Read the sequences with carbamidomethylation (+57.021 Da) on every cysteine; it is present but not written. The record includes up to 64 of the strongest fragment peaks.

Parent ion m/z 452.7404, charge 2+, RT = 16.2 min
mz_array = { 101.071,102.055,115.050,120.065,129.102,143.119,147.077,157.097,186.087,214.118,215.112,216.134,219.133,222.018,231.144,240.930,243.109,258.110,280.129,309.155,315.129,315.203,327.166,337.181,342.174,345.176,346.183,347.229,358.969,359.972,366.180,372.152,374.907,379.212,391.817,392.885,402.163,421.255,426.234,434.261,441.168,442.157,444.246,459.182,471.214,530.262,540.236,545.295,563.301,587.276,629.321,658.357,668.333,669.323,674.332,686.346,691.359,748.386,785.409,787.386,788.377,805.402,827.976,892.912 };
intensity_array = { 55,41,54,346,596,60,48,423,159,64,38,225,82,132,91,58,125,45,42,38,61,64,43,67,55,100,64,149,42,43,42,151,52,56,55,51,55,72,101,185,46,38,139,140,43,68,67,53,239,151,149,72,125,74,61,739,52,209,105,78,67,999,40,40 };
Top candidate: VGGQESKVT (prob. 0.99)
Mods: none; Theoretical neutral mass: 903.4662 Da; Order not fixed by the main ion series: none
Interpreted peaks:
m/z 120.065: y1
m/z 219.133: y2
m/z 347.229: y3
m/z 434.261: y4
m/z 563.301: y5
m/z 691.359: y6
m/z 346.183: y6++
m/z 748.386: y7
m/z 805.402: y8
m/z 157.097: b2
m/z 214.118: b3
m/z 342.174: b4
m/z 471.214: b5
m/z 686.346: b7
m/z 785.409: b8
m/z 102.055: y1-H2O
m/z 545.295: y5-H2O
m/z 674.332: y6-NH3
m/z 337.181: y6-H2O++
m/z 366.180: y7-NH3++
m/z 787.386: y8-H2O
m/z 788.377: y8-NH3
m/z 540.236: b6-H2O
m/z 668.333: b7-H2O
m/z 669.323: b7-NH3
m/z 129.102: a2
m/z 115.050: internal GG
m/z 186.087: internal GQ
m/z 216.134: internal SK
m/z 243.109: internal GGQ
m/z 258.110: internal QE
m/z 315.129: internal GQE
m/z 315.203: internal SKV
m/z 327.166: internal ESK-H2O
m/z 345.176: internal ESK
m/z 372.152: internal GGQE
m/z 402.163: internal GQES
m/z 444.246: internal ESKV
m/z 101.071: immonium Q

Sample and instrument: The sample was prepared from Homo sapiens. For these spectra the fragmentation method was HCD.